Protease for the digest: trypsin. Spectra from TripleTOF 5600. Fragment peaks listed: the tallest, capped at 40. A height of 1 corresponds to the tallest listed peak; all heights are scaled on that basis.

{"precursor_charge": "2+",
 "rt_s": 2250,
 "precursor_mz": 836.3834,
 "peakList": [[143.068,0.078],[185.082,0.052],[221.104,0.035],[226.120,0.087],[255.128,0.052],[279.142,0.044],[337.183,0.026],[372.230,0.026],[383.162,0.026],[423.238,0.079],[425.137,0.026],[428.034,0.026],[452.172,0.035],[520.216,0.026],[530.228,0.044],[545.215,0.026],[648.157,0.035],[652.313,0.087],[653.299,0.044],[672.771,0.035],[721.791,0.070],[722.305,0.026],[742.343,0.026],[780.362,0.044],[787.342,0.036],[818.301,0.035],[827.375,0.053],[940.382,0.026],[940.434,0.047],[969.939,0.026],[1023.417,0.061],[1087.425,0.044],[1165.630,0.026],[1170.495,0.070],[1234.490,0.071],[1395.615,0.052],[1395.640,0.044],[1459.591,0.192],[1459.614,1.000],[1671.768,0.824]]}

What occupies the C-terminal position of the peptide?
Residue: arginine (R).

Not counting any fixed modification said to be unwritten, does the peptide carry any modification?
Yes. To report: oxidation on M6 and carbamidomethylation on C7.

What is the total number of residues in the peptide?
Number of residues: 14.

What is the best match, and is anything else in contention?
#1 VIPQFM[Oxidation]C[Carbamidomethyl]QGGDFTR | almost certain

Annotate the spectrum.
int. PQ (226.12), y3 (423.24), y6 (652.31), y11-H2O²⁺ (672.77), y12-NH3²⁺ (721.79), y7 (780.36), parent-H2O²⁺ (827.38), y8 (940.38), y9 (1087.43), y10-CH4SO (1170.50), y10 (1234.49), y12-CH4SO (1395.62), y12 (1459.61), parent (1671.77)

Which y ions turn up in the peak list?
y3, y6, y7, y8, y9, y10 and y12.